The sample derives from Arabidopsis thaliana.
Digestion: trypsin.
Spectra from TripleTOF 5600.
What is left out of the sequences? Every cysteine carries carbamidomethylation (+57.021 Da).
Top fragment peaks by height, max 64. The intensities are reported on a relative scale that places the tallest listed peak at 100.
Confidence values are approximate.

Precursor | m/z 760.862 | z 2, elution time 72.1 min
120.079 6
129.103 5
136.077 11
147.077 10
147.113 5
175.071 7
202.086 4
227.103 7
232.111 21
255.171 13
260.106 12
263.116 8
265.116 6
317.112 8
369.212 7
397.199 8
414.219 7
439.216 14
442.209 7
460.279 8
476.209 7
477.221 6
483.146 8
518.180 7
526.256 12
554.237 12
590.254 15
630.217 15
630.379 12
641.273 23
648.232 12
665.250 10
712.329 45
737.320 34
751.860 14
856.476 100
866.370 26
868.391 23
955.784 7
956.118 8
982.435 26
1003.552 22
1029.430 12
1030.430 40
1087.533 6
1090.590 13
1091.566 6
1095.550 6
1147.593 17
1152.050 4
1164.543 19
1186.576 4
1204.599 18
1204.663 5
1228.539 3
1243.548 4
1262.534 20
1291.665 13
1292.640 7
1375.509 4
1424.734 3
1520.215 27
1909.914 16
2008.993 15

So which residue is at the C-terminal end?
Lysine [K].

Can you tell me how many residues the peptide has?
It has 15 residues.

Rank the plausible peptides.
DNSGGSFPEGIEIAK
Estimated probability: 0.99

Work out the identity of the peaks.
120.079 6 imm F
129.103 5 y1-18
136.077 11 n/a
147.077 10 n/a
147.113 5 y1
175.071 7 n/a
202.086 4 a2
227.103 7 n/a
232.111 21 n/a
255.171 13 n/a
260.106 12 n/a
263.116 8 n/a
265.116 6 n/a
317.112 8 b3
369.212 7 n/a
397.199 8 n/a
414.219 7 n/a
439.216 14 n/a
442.209 7 n/a
460.279 8 y4
476.209 7 n/a
477.221 6 n/a
483.146 8 n/a
518.180 7 b6
526.256 12 n/a
554.237 12 n/a
590.254 15 n/a
630.217 15 n/a
630.379 12 y6
641.273 23 n/a
648.232 12 b7-17
665.250 10 b7
712.329 45 n/a
737.320 34 n/a
751.860 14 precursor-18^2
856.476 100 y8
866.370 26 n/a
868.391 23 n/a
955.784 7 n/a
956.118 8 n/a
982.435 26 n/a
1003.552 22 y9
1029.430 12 n/a
1030.430 40 n/a
1087.533 6 n/a
1090.590 13 y10
1091.566 6 n/a
1095.550 6 n/a
1147.593 17 y11
1152.050 4 n/a
1164.543 19 n/a
1186.576 4 n/a
1204.599 18 y12
1204.663 5 n/a
1228.539 3 n/a
1243.548 4 n/a
1262.534 20 n/a
1291.665 13 y13
1292.640 7 n/a
1375.509 4 n/a
1424.734 3 n/a
1520.215 27 n/a
1909.914 16 n/a
2008.993 15 n/a